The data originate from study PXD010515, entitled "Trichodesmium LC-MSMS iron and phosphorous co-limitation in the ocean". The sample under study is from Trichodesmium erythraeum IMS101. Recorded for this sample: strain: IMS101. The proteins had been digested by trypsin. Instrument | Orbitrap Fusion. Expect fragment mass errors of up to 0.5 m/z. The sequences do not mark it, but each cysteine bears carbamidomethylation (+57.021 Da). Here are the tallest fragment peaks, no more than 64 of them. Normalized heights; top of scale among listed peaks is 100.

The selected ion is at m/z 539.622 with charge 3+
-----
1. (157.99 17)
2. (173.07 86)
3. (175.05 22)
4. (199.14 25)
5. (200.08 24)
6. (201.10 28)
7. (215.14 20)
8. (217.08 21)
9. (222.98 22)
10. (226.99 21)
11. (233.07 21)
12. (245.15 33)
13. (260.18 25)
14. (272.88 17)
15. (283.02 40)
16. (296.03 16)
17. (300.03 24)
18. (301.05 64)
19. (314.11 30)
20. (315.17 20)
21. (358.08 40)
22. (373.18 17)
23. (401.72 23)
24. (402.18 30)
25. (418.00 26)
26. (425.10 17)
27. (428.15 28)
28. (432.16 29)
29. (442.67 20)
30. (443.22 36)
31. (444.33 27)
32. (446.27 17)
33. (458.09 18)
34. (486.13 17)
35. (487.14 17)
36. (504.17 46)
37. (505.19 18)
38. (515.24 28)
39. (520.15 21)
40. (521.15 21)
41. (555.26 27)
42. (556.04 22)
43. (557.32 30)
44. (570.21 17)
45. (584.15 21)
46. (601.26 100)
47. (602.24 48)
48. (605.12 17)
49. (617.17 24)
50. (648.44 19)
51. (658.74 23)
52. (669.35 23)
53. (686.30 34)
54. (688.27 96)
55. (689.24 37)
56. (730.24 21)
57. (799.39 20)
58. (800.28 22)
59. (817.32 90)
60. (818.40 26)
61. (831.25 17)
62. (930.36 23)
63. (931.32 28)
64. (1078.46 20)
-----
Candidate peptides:
- SLIEPFLESPESLR (very high, 99%)
Chemical formula: C73H117N17O24
Explained intensity: 47%
Cleavages seen: 9 of 13
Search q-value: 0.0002
Source protein: RNA-binding protein (Contains KH domain)-like (Tery_2537, Q111T5)
Protein positions: 11-24
Stretches of unproven order: S1-L2, P5-F6, E11-L13
What each peak is:
y1-NH3	157.99
a2	173.07
y1	175.05
b2	201.10
y5(2+)	301.05
b3	314.11
y3-NH3	358.08
b4	443.22
y4-NH3	487.14
y4	504.17
y4 M+1	505.19
b10(2+)	557.32
y5	601.26
y5 M+1	602.24
y6	688.27
y6 M+1	689.24
y7-NH3 or b7	800.28
y7	817.32
y7 M+1	818.40
y8	930.36